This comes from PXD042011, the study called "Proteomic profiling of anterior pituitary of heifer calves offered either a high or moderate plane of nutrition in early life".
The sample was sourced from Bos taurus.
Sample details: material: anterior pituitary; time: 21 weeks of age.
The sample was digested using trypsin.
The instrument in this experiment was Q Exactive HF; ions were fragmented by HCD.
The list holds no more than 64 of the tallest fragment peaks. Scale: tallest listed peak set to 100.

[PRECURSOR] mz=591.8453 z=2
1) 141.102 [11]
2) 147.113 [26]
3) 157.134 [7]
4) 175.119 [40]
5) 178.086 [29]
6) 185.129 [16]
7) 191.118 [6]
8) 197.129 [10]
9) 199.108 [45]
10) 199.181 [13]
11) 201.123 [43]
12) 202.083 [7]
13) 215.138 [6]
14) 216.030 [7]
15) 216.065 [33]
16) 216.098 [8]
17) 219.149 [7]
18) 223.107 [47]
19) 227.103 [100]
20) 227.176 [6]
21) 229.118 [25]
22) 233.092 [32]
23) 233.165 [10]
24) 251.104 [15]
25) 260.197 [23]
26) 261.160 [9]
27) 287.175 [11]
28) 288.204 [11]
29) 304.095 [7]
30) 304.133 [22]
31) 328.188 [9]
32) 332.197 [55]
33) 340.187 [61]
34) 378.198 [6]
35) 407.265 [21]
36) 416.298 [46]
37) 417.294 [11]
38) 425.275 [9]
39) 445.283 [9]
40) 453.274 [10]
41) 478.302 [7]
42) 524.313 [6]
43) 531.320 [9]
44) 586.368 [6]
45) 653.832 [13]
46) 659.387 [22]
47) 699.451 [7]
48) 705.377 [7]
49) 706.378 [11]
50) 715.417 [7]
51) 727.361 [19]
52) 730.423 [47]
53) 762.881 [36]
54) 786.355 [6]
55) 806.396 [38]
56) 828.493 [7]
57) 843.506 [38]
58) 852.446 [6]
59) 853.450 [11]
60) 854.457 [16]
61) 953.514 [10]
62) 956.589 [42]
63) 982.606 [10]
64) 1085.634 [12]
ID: PELLAQDIRK - high
Calculated mass: 1181.6768 Da; Protein: Epoxide hydrolase 1 (EPHX1, A0A3Q1M9R4); Residues: 493-502; Organism: Bos taurus; Observed mass: 1181.676 Da; Stretches of unproven order: Q6-D7, I8-R9
Fragment matches: 147.113 y1; 199.108 a2; 227.103 b2; 340.187 b3; 416.298 y3; 425.275 a4; 453.274 b4; 524.313 b5; 659.387 y5; 730.423 y6; 843.506 y7; 956.589 y8; 1085.634 y9